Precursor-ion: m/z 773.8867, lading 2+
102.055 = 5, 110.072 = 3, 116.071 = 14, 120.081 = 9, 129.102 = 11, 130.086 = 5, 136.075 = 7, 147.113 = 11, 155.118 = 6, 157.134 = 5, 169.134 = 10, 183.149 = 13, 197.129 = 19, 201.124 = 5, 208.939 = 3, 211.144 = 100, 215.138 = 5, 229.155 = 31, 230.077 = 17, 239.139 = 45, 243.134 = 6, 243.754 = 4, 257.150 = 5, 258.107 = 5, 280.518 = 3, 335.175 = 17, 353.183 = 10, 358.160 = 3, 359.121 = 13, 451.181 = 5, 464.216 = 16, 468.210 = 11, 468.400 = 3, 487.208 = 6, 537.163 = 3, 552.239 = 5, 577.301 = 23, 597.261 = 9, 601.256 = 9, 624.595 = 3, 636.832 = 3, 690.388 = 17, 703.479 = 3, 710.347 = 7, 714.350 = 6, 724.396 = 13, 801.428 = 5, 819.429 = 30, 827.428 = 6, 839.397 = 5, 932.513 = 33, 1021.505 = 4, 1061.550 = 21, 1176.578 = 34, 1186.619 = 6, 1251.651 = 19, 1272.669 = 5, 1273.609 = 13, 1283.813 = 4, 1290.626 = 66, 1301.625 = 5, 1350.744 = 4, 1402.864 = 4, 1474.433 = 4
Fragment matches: 147.113 = y1, 335.175 = y3, 464.216 = y4, 577.301 = y5, 690.388 = y6, 819.429 = y7, 932.513 = y8, 1061.550 = y9, 1176.578 = y10, 1290.626 = y11, 257.150 = b2, 129.102 = y1-H2O, 130.086 = y1-NH3, 1273.609 = y11-NH3, 239.139 = b2-H2O, 353.183 = b3-H2O, 468.210 = b4-H2O, 116.071 = a1, 229.155 = a2, 215.138 = internal-EL-CO, 230.077 = internal-ND, 243.134 = internal-EL, 358.160 = internal-DEL, 359.121 = internal-NDE, 487.208 = internal-DELE, 102.055 = imm. E
Assignment: (ac)-TLNDELEIIEGMK [99%]
Formula: C66H111N15O25S
Monoisotopic mass: 1545.7596 Da
Precursor mass error: -0.5 ppm
Bond coverage: 10 of 12
Species: Homo sapiens
Neutral mass: 1545.759 Da
Order not shown by the fragments: T1-L2, G11-M12

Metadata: Sample: Homo sapiens. The proteins had been digested by trypsin. Fragmentation = HCD.